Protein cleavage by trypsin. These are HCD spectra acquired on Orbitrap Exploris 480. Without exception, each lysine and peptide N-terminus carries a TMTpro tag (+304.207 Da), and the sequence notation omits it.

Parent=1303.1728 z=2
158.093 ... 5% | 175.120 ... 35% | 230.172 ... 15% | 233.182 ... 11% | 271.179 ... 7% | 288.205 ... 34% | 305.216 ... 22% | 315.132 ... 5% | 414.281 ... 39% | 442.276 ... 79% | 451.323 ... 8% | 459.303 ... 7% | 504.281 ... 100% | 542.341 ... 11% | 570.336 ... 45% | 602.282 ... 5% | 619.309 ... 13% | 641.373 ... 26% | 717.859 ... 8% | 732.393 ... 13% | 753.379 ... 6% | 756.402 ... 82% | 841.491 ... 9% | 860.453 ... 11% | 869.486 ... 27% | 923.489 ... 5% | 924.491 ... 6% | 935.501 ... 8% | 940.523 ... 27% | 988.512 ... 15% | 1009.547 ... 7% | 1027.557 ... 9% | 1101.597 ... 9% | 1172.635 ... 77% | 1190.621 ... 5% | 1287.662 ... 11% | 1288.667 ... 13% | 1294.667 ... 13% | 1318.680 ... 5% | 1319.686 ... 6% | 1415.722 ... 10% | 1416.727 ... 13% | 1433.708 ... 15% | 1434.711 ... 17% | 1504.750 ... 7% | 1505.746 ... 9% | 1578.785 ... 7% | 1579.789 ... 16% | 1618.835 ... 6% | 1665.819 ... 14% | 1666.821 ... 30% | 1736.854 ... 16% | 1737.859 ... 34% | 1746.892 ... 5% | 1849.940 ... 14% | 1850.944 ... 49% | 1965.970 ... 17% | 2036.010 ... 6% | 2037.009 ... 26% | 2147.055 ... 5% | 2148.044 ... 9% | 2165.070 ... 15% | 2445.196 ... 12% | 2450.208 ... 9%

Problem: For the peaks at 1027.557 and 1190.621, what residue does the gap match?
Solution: The peaks are 163.064 apart, matching tyrosine (Y) with residue mass 163.063.

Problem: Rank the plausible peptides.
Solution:
1. HQADIASYQDAIQQLDSELR (confidence 0.99)

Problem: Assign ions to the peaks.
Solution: 504.28 is y4; 756.40 is b4; 442.28 is b1; 1172.64 is y10; 570.34 is b2; 414.28 is a1; 175.12 is y1; 288.21 is y2; 869.49 is b5; 940.52 is b6; 641.37 is b3; 305.22 is cleaved tag; 1434.71 is b10 13C; 1736.85 is y15; 988.51 is y8; 1433.71 is b10; 1849.94 is y16; 1665.82 is y14; 1288.67 is y11 13C; 1416.73 is y12 13C; 1294.67 is parent-NH3²⁺; 732.39 is y6; 619.31 is y5; 542.34 is a2; 860.45 is y7; 1287.66 is y11; 1415.72 is y12; 2148.04 is y19-NH3 13C; 1027.56 is b7; 1505.75 is b11 13C; 1101.60 is y9; 841.49 is a5; 1578.79 is y13; 271.18 is y2-NH3; 1504.75 is b11; 1009.55 is b7-H2O; 1319.69 is b9 13C; 2036.01 is y18; 315.13 is int. QAD; 2147.06 is y19-NH3; 158.09 is y1-NH3; 923.49 is b6-NH3; 1190.62 is b8; 602.28 is y5-NH3; 1318.68 is b9

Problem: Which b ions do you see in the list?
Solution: b1, b2, b3, b4, b5, b6, b7, b8, b9, b10 and b11.

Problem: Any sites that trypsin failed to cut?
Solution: No missed sites.

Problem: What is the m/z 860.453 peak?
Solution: Peak m/z 860.453 -> y7: the last 7 residues (QLDSELR), charge 1+.

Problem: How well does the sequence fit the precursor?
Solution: Calculated m/z: 1303.1625; error: +7.9 ppm.